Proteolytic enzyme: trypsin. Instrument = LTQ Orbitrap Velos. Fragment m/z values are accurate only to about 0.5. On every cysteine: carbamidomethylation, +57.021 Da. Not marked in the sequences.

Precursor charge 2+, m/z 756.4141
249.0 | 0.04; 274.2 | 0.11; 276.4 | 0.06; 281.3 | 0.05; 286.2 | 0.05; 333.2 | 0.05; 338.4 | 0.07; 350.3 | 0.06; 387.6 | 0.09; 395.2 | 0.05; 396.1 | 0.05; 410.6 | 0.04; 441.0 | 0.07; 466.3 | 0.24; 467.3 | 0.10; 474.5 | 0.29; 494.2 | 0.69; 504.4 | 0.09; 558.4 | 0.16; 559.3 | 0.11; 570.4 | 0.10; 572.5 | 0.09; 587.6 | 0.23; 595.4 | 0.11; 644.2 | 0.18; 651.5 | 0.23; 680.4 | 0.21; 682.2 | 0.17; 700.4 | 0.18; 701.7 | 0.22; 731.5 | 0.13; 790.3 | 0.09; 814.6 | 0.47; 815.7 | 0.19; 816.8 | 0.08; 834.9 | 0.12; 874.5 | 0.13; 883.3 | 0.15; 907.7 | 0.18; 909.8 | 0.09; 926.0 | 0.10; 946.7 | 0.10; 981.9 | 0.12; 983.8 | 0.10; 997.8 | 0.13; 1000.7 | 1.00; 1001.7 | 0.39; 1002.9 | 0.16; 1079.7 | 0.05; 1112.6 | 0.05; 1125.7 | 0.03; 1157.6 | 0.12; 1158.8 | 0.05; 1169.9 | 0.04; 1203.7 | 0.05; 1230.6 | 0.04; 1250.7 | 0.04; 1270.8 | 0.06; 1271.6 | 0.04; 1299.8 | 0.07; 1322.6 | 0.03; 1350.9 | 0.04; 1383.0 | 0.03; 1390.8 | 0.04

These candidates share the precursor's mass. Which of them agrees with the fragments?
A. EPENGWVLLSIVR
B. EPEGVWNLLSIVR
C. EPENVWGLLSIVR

Answer: B

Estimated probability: 0.99
Annotation: 274.2: y2; 338.4: b3-H2O; 395.2: b4-H2O; 474.5: y4; 494.2: b5-H2O; 587.6: y5; 680.4: b6-H2O; 700.4: y6; 814.6: y7; 815.7: y7 13C; 1000.7: y8; 1001.7: y8 13C; 1125.7: b10; 1383.0: y12